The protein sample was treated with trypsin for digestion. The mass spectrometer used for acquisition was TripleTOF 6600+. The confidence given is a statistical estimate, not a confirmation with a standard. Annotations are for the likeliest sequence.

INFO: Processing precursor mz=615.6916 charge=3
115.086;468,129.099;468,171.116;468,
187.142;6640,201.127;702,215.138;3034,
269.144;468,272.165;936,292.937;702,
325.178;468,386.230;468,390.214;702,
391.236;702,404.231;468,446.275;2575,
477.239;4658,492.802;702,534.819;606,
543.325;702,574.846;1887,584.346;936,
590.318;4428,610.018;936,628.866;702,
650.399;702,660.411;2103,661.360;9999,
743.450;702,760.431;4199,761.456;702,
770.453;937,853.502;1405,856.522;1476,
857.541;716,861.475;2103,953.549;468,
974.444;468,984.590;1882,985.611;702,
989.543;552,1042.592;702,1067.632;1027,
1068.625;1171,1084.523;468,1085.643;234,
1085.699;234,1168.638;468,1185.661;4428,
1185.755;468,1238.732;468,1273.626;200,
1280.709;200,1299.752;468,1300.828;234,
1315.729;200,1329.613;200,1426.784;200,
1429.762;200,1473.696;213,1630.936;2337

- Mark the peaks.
  y3 +SQR = 390.214, y4 +S = 477.239, y5 +I = 590.318, y6 +A = 661.360, y7 +V = 760.431, y8 +T = 861.475, y9 +Q = 989.543, y11 +PV = 1185.661, y15 = 1630.936, b2 +TL = 215.138, b3 +G = 272.165, b6 +FKI = 660.411, b8 +PV = 856.522, b9 +Q = 984.590, b9++ = 492.802, b10 +T = 1085.643, b10++ = 543.325, y11-NH3 = 1168.638, y12-H2O = 1280.709, b10-H2O = 1067.632, b10-NH3 = 1068.625, b11-NH3++ = 584.346, b12-NH3 = 1238.732, a2 = 187.142, parent-NH3+++ = 610.018, internal LGFK = 446.275

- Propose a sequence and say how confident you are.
  TLGFKIPVQTVAISSQR
P(correct): 0.99

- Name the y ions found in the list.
  y3, y4, y5, y6, y7, y8, y9, y11 and y15.

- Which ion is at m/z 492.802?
  What appears at m/z 492.802 is b9++, namely the first 9 residues (TLGFKIPVQ), charge 2+.

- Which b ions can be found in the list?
  b2, b3, b6, b8, b9 and b10.

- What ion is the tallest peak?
  m/z 661.360 is labelled y6, which refers to the last 6 residues (AISSQR), charge 1+.